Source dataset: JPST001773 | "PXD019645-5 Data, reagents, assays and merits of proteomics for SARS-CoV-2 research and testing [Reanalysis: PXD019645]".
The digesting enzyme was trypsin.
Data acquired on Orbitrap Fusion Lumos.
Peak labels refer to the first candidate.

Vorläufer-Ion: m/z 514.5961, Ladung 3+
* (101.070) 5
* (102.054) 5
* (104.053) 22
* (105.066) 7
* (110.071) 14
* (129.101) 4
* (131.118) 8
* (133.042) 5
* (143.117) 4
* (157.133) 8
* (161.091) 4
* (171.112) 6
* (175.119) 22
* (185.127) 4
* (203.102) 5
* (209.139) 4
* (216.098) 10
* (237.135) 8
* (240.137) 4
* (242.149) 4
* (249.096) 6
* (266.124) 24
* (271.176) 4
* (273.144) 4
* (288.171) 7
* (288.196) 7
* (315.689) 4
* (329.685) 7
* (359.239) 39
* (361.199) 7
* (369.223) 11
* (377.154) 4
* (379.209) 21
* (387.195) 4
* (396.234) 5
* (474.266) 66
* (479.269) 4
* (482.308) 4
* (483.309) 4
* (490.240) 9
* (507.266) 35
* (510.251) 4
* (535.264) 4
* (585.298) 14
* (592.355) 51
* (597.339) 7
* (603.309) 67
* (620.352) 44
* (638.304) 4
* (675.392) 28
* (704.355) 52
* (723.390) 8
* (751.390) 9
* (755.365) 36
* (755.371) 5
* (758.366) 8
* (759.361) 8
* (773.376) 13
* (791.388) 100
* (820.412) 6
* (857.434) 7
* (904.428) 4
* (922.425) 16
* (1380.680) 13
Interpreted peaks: 101.070 = imm(Q), 102.054 = imm(E), 104.053 = imm(M), 110.071 = imm(H), 157.133 = int AL-CO, 175.119 = y1, 185.127 = int AL, 242.149 = b2, 266.124 = int QH, 271.176 = y2-NH3, 359.239 = y3, 361.199 = b3-H2O, 379.209 = b3, 387.195 = y7-H2O^2, 474.266 = y4, 479.269 = a4, 490.240 = b4-NH3, 507.266 = b4, 510.251 = int HQLM, 585.298 = y5-H2O, 592.355 = a5, 603.309 = y5, 620.352 = b5, 704.355 = y6, 751.390 = b6, 773.376 = y7-H2O, 791.388 = y7, 820.412 = b7-H2O, 922.425 = y8
Best candidate: LQHQLMSTEDALR (prob. 99%)
Formula: C64H108N20O22S | Precursor mass error: -0.2 ppm | Share of listed intensity explained: 72% | Bonds covered: 10 of 12